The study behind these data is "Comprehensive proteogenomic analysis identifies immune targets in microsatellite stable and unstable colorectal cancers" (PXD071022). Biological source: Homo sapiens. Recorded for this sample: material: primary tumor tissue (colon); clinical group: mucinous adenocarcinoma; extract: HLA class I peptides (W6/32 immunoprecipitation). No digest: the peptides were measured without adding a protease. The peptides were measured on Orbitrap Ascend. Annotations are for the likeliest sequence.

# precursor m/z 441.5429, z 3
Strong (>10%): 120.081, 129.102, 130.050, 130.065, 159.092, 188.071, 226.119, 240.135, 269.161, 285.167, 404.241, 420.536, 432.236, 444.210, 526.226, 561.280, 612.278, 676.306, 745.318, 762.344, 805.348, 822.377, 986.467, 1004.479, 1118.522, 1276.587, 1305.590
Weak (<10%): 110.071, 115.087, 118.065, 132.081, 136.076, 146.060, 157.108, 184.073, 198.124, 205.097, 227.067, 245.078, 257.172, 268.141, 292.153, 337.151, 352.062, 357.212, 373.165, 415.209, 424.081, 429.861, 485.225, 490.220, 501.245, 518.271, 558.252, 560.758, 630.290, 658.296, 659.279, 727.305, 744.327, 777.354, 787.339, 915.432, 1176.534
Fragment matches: 205.097 y1 +W | 518.271 y4 +KAN | 762.344 y6 +DE | 285.167 b2 +RQ | 432.236 b3 +F | 561.280 b4 +E | 676.306 b5 +D | 805.348 b6 +E | 1004.479 b8 +KA | 1118.522 b9 +N | 501.245 y4-17 | 630.290 y5-17 | 744.327 y6-18 | 745.318 y6-17 | 373.165 y6-17^2+ | 268.141 b2-17 | 415.209 b3-17 | 658.296 b5-18 | 659.279 b5-17 | 787.339 b6-18 | 915.432 b7-18 | 986.467 b8-18 | 257.172 a2 | 404.241 a3 | 777.354 a6 | 227.067 internal ED-18 | 245.078 internal ED | 444.210 internal DEKA | 120.081 immonium F | 159.092 immonium W
Candidate peptides:
#1 RQFEDEKANW [99%]
Molecular formula: C58H83N17O19; Intensity explained: 65%; Cleavages seen: 7 of 9; Protein: Septin-7 (SEPTIN7, Q16181); Precursor neutral mass: 1321.607 Da